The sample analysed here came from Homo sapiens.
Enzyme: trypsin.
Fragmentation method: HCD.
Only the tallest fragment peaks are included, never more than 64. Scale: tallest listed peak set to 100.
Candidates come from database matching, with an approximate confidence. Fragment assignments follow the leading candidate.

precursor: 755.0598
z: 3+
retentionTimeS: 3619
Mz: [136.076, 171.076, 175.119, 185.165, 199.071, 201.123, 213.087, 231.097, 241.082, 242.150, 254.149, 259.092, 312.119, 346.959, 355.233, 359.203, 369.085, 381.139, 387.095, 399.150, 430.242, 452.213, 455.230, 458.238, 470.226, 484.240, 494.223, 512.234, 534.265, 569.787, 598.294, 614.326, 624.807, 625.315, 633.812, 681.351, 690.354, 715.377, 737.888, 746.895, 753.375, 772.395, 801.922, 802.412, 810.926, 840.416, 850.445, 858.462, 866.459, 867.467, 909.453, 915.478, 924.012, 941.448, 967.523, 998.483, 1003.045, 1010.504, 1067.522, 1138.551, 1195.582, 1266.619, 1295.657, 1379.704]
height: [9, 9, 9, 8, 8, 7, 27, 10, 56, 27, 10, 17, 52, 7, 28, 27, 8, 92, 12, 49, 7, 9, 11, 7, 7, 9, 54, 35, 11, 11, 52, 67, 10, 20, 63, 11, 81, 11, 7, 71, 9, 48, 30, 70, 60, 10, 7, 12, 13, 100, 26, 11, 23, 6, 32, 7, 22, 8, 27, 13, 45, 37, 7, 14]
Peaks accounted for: 175.119: y1, 201.123: int. SL, 231.097: a2, 241.082: b2-H2O, 242.150: int. LQ, 259.092: b2, 312.119: b3-H2O, 355.233: int. LLQ, 359.203: y3, 399.150: b4-H2O, 430.242: y4, 455.230: y9++, 512.234: b5-H2O, 534.265: y11++, 569.787: y12++, 598.294: y13++, 614.326: y6, 624.807: y14-H2O++, 625.315: b6-H2O, 633.812: y14++, 681.351: y15-H2O++, 690.354: y15++, 715.377: y7, 746.895: y16++, 753.375: b7-H2O, 772.395: y8, 801.922: y17-H2O++, 802.412: y17-NH3++, 810.926: y17++, 858.462: y18-H2O++, 866.459: b8-H2O, 867.467: y18++, 909.453: y9, 924.012: y19++, 967.523: y20++, 1003.045: y21++, 1010.504: y10, 1067.522: y11, 1138.551: y12, 1195.582: y13, 1266.619: y14, 1379.704: y15
Matches: {"[Acetyl]-SEASLLQLLAGAGTHGTPSAPSR": "99%"}
PTMs: acetylation on the N-terminus; Chemical formula: C96H159N29O34; Precursor error: -1.3 ppm; Cleavages seen: 19 of 22; Protein match: Pleckstrin homology domain-containing family G member 5 (PLEKHG5, O94827); Position in protein: 878-900; Taxon: Homo sapiens; Residues whose order the peaks leave open: S1-E2, P18-S19, P21-S22